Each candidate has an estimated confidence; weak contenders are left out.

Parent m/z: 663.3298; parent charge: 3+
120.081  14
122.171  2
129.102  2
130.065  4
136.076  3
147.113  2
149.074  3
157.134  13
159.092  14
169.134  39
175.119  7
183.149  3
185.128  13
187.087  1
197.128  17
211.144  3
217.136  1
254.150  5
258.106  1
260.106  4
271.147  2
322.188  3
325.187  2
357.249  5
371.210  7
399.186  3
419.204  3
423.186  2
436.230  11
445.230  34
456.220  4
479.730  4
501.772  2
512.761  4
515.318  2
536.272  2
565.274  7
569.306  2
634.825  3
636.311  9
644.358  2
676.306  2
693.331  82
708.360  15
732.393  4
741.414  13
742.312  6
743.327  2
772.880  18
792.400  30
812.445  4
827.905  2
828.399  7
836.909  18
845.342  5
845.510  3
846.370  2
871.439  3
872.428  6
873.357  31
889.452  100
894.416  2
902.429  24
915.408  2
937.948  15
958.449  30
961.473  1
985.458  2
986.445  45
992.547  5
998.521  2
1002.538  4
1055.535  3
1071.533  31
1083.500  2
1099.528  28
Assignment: not identified

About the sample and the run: Sample from Bos taurus. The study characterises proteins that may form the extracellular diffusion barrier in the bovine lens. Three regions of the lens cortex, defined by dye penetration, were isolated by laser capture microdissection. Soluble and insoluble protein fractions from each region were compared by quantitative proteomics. Recorded for this sample: material: lens cortex (laser capture microdissected). Cleavage enzyme: trypsin. Which instrument and fragmentation? Q Exactive Plus and HCD.